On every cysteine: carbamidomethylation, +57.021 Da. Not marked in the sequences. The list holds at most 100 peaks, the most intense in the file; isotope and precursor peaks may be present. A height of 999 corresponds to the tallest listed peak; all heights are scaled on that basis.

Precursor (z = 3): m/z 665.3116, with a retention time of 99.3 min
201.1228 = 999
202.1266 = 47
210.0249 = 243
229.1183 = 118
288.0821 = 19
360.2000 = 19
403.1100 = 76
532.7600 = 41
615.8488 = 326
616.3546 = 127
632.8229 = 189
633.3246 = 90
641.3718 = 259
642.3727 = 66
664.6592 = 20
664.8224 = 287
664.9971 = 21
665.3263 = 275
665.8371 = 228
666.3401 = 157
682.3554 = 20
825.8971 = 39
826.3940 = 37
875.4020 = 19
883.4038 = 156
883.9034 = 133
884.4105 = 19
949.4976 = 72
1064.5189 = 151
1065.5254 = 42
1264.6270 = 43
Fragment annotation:
* 360.2000 = y3 +GQR
* 641.3718 = y6 +PLA
* 949.4976 = y9 +GNH
* 1064.5189 = y10 +D
* 532.7600 = y10 2+
* 1264.6270 = y12 +TV
* 632.8229 = y12 2+
* 682.3554 = y13 2+ +V
* 825.8971 = y16 2+ +GDD
* 883.4038 = y17 2+ +D
* 229.1183 = b2 +DI
* 201.1228 = a2
* 288.0821 = internal-DGD
* 403.1100 = internal-DGDD
* 202.1266 = a2 13C
* 633.3246 = y12 2+ 13C
* 642.3727 = y6 13C
* 826.3940 = y16 2+ 13C
* 883.9034 = y17 2+ 13C
* 884.4105 = y17 2+ 13C2
* 1065.5254 = y10 13C
Leading candidate: DIDGDDVTVDGNHPLAGQR
Conf.: toss-up, 45%
Lower-ranked matches: DLDGDDVTVDGNHPLAGQR (toss-up, 45%)
These differ only by I and L, which have the same mass.

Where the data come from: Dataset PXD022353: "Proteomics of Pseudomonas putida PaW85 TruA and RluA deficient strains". Biological source: Pseudomonas putida KT2440. Conditions of this sample: strain: PaW85 (KT2440 isogenic); material: whole cells; genotype: rluA deletion; medium: M9 glucose + casamino acids; time: mid-log phase. Protease for the digest: trypsin. The instrument was LTQ Orbitrap XL.